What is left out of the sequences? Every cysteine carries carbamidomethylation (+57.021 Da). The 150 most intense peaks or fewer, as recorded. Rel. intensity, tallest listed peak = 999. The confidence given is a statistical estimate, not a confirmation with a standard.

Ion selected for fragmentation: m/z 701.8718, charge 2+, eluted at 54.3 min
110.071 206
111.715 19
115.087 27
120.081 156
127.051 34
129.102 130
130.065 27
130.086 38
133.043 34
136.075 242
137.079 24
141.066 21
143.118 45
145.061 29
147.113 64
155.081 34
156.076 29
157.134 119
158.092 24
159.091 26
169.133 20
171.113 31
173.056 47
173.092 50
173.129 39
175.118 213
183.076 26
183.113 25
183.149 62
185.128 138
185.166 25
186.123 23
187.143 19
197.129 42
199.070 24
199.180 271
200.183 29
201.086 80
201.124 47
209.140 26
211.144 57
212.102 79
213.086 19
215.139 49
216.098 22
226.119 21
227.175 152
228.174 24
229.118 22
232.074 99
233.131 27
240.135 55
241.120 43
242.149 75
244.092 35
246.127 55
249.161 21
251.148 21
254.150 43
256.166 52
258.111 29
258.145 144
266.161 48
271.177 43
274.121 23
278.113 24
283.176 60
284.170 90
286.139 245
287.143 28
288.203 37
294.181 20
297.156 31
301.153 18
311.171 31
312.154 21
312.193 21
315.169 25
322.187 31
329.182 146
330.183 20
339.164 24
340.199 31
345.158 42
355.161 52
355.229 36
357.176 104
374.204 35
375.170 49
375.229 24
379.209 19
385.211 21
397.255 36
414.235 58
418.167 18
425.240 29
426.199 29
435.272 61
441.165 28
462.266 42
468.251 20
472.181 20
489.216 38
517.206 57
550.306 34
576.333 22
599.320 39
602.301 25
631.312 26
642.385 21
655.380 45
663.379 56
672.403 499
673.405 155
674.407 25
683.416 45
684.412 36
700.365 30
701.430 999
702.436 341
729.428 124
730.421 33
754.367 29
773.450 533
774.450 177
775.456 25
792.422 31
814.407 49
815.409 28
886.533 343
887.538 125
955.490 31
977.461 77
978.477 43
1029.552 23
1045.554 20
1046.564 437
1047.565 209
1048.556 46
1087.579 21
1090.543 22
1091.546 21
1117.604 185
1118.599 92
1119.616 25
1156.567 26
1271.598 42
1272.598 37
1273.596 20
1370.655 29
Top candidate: N[Deamidated]GLACITPISSLR (confidence 0.98)
Bond coverage: 9 of 12; Observed mass: 1401.729 Da; Stretches of unproven order: N1-G2, P8-I9
Peaks accounted for: 175.12 y1 | 288.20 y2 | 462.27 y4 | 672.40 y6 | 773.45 y7 | 886.53 y8 | 1046.56 y9 | 1117.60 y10 | 173.06 b2 | 286.14 b3 | 357.18 b4 | 517.21 b5 | 158.09 y1-NH3 | 271.18 y2-NH3 | 655.38 y6-NH3 | 339.16 b4-H2O | 145.06 a2 | 258.15 a3 | 329.18 a4 | 242.15 int(GLA) | 294.18 int(ITP-H2O) | 312.19 int(ITP) | 345.16 int(LAC) | 375.17 int(CIT) | 133.04 imm(C(cam)) | 287.14 b3 13C | 330.18 a4 13C | 673.41 y6 13C | 674.41 y6 13C2 | 774.45 y7 13C | 775.46 y7 13C2 | 887.54 y8 13C | 1047.57 y9 13C | 1118.60 y10 13C

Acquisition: The peptides result from digestion with trypsin. The instrument was Q Exactive, and the fragmentation method was HCD.